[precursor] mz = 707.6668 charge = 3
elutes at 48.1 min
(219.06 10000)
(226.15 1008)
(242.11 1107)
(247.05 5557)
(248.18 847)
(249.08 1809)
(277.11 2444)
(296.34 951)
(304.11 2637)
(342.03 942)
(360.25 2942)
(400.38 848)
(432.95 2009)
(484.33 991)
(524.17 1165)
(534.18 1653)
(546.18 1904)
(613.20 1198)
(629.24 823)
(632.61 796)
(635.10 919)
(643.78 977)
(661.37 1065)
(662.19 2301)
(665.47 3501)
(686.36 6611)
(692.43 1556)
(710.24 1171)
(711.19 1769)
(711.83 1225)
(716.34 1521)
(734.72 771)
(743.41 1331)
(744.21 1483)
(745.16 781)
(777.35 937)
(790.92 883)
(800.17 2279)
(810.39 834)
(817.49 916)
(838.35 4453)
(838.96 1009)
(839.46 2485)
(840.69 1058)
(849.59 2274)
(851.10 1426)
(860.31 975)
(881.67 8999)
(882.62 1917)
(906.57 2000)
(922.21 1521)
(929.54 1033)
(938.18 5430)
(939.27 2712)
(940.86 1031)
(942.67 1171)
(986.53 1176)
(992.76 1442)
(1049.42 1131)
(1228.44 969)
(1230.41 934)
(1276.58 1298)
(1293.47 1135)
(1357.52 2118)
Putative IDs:
1. M(ox)VLYLKEDQM(ox)EYIEER (possible, 50%)
2. M(ox)VLYLKEDQM(ox)EYLEER (possible, 50%)
Mass alone cannot separate the I and L versions.
Observed mass: 2119.979 Da
Assignments (first sequence): 219.06 a2 | 247.05 b2 | 304.11 y2 | 360.25 b3 | 546.18 y4 | 743.41 y11 2+ | 790.92 y12-H2O 2+ | 800.17 y12 2+ | 838.35 y6 | 881.67 y13 2+ | 938.18 y14 2+ | 1228.44 y9 | 1357.52 y10

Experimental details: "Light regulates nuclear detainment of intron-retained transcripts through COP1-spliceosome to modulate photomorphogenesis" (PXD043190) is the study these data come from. Taxon: Arabidopsis thaliana. Experimental condition: genotype: DCS5 overexpression (YFP tag); treatment: immunoprecipitation bait DCS5 (YFP tag). The protease used was trypsin. Note that the data were acquired on Orbitrap Fusion with HCD fragmentation. Fragment m/z values are accurate only to about 0.5.